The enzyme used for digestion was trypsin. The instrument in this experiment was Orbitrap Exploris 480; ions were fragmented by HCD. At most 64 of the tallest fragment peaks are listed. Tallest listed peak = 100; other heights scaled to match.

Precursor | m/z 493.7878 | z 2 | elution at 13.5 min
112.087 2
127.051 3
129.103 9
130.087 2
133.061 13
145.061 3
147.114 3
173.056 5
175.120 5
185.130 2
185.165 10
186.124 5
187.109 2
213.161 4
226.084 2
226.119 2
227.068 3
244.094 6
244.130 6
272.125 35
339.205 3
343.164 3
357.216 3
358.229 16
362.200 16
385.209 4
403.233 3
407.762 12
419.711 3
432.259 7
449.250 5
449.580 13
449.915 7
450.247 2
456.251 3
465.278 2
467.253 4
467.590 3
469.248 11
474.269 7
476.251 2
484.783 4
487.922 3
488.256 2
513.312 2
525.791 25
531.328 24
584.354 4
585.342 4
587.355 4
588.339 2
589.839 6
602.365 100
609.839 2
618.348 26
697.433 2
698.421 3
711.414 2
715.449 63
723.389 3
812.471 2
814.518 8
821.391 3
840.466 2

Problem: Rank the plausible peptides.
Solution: GDVIAVREK (confidence 99%)

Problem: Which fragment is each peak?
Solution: y1 = 147.114 | y3 = 432.259 | y4 = 531.328 | y5 = 602.365 | y6 = 715.449 | y6++ = 358.229 | y7 = 814.518 | y7++ = 407.762 | y8++ = 465.278 | b2 = 173.056 | b3 = 272.125 | b4 = 385.209 | b5 = 456.251 | b7 = 711.414 | b8 = 840.466 | y1-H2O = 129.103 | y1-NH3 = 130.087 | y4-H2O = 513.312 | y5-H2O = 584.354 | y5-NH3 = 585.342 | y6-H2O = 697.433 | y6-NH3 = 698.421 | a2 = 145.061 | a3 = 244.130 | a4 = 357.216 | a8 = 812.471 | p-H2O++ = 484.783 | int(IA) = 185.130 | int(VI-CO) = 185.165 | int(VI) = 213.161 | immonium R-NH3 = 112.087

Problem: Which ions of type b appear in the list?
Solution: b2, b3, b4, b5, b7 and b8.